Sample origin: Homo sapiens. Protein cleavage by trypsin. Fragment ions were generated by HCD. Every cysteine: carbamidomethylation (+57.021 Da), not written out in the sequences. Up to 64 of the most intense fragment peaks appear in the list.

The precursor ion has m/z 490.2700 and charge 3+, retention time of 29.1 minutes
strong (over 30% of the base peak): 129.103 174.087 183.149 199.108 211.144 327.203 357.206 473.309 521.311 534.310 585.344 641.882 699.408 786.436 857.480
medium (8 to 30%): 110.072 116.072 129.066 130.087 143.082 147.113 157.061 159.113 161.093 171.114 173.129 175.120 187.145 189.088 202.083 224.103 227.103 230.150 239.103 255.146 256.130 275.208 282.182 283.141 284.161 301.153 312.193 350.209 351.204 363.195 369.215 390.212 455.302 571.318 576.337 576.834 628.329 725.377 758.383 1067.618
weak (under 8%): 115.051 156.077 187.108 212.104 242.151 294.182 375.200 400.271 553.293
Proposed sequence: NSVTPLASPEPTKK (strong)
Precursor error: -3.5 ppm; Backbone bonds with an ion: 9 of 13; Protein match: 6-phosphofructo-2-kinase/fructose-2,6-bisphosphatase 3 (PFKFB3, Q16875); Residues: 460-473; Measured neutral mass: 1467.788 Da; Stretches of unproven order: N1-S2, P5-L6, P9-E10, P11-T12
What each peak is:
129.103: y1-H2O
130.087: y1-NH3
147.113: y1
174.087: a2
202.083: b2
256.130: ASP internal
275.208: y2
282.182: PLA internal
283.141: b3-H2O
294.182: TPL-H2O internal
301.153: b3
312.193: TPL internal
327.203: PTK internal
350.209: y6 2+
369.215: PLAS internal
455.302: y4-H2O
473.309: y4
534.310: y10 2+
699.408: y6
786.436: y7
857.480: y8
1067.618: y10